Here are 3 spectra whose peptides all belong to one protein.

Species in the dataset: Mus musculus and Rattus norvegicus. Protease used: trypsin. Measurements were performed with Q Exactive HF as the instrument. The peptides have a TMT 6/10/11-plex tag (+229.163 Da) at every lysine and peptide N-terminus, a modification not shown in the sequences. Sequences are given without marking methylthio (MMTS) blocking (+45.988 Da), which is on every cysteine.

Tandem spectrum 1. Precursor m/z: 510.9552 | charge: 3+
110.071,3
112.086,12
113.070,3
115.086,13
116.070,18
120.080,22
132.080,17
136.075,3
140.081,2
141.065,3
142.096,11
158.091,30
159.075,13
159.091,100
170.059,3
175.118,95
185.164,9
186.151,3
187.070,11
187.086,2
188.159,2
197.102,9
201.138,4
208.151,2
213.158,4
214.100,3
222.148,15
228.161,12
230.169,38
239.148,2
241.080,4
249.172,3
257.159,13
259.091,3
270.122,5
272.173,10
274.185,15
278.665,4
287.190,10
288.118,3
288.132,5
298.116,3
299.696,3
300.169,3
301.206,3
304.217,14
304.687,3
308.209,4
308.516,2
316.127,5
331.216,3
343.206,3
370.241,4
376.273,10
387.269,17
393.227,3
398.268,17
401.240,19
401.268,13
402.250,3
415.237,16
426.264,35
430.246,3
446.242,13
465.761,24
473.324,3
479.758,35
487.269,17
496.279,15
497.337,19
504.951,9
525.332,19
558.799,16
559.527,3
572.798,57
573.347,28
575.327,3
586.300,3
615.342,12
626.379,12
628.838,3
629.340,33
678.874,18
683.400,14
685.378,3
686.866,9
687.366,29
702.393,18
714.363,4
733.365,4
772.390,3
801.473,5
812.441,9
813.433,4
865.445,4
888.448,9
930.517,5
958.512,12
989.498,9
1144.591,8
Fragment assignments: y1 = 175.118, y2 = 274.185, y3 = 387.269, y4 = 573.347, y5 = 702.393, y7 = 888.448, y8 = 989.498, b1 = 287.190, b2++ = 222.148, b6++ = 415.237, b7 = 958.512, b7++ = 479.758, b8 = 1144.591, b8++ = 572.798, b9++ = 629.340, b10++ = 678.874, y1-NH3 = 158.091, y2-NH3 = 257.159, y3-NH3 = 370.241, y4-NH3++ = 278.665, b2-NH3 = 426.264, b3-NH3 = 525.332, b4-NH3 = 626.379, b5-NH3 = 683.400, b6-NH3 = 812.441, a7 = 930.517, prec-H2O+++ = 504.951, internal TG-H2O = 141.065, internal TG = 159.075, internal LV-CO = 185.164, internal GE = 187.070, internal LV = 213.158, internal EE-H2O = 241.080, internal EE = 259.091, internal WL-CO = 272.173, internal TGE = 288.118, internal EW-CO = 288.132, internal EW-H2O = 298.116, internal WL = 300.169, internal EW = 316.127, imm R-NH3 = 112.086, imm W = 159.091, cleaved tag = 230.169
Potential peptides:
1. GRVTGEEWLVR (very high, 99%)

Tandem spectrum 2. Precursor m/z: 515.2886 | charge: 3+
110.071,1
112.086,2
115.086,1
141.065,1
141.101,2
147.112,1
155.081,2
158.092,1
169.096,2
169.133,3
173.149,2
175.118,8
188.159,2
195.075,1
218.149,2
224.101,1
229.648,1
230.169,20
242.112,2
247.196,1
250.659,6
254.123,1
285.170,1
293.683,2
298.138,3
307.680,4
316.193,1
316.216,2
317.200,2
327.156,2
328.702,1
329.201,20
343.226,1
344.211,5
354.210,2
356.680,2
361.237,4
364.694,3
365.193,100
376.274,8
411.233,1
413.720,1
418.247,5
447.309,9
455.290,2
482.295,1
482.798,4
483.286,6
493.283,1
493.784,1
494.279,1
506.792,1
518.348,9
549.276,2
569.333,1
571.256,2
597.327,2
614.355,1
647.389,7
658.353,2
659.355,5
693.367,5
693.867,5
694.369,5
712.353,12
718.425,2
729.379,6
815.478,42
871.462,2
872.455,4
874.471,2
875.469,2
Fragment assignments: y1 = 376.274, y2 = 447.309, y3 = 518.348, y4 = 647.389, y5 = 718.425, y6 = 815.478, b1 = 344.211, b2++ = 250.659, b3 = 614.355, b3++ = 307.680, b4 = 729.379, b4++ = 365.193, b5++ = 413.720, b8++ = 549.276, b2-H2O = 482.295, b2-NH3 = 483.286, b3-NH3 = 597.327, b4-NH3 = 712.353, b4-NH3++ = 356.680, a1 = 316.216, internal PA-CO = 141.101, internal PA = 169.096, internal PAE = 298.138, imm R-NH3 = 112.086, cleaved tag = 230.169
Potential peptides:
1. NRNDPAEAAK (very high, 99%)

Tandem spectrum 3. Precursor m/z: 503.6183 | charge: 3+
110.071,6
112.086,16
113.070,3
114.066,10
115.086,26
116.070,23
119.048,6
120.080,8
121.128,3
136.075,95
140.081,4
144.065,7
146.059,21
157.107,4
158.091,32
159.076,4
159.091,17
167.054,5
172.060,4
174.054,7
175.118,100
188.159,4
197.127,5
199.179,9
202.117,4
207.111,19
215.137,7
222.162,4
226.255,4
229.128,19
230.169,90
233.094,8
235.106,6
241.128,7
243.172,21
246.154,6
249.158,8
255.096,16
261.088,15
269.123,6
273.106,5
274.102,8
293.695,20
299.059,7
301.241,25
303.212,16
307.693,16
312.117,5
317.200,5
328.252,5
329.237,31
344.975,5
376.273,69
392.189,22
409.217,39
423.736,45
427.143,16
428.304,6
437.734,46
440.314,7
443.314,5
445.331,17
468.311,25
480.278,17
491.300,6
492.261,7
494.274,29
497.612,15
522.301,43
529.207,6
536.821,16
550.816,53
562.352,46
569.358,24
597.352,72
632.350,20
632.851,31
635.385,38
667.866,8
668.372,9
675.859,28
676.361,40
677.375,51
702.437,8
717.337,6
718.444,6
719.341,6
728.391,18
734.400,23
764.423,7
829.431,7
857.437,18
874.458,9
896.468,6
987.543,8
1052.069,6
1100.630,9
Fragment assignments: y1 = 175.118, y2 = 246.154, y3 = 409.217, y4 = 522.301, y5 = 635.385, y6 = 764.423, b1 = 329.237, b2++ = 243.172, b3++ = 307.693, b5 = 874.458, b5++ = 437.734, b6 = 987.543, b6++ = 494.274, b7 = 1100.630, b7++ = 550.816, b8++ = 632.350, b9++ = 667.866, y1-H2O = 157.107, y1-NH3 = 158.091, y2-NH3 = 229.128, y3-NH3 = 392.189, b2-NH3 = 468.311, b3-NH3 = 597.352, b4-NH3 = 728.391, b5-NH3 = 857.437, a1 = 301.241, prec-H2O+++ = 497.612, internal YA-CO = 207.111, internal EM-CO = 233.094, internal YA = 235.106, internal EM = 261.088, imm R-NH3 = 112.086, imm Y = 136.075, cleaved tag = 230.169, b9++ 13C = 668.372
Potential peptides:
1. VREMELIYAR (very high, 99%)

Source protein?
Major vault protein (Mvp, Q62667, Rattus norvegicus).

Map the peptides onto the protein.
GRVTGEEWLVR (189-199), NRNDPAEAAK (551-560), VREMELIYAR (765-774).

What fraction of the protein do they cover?
Covered: 31 of 861 residues = 4%.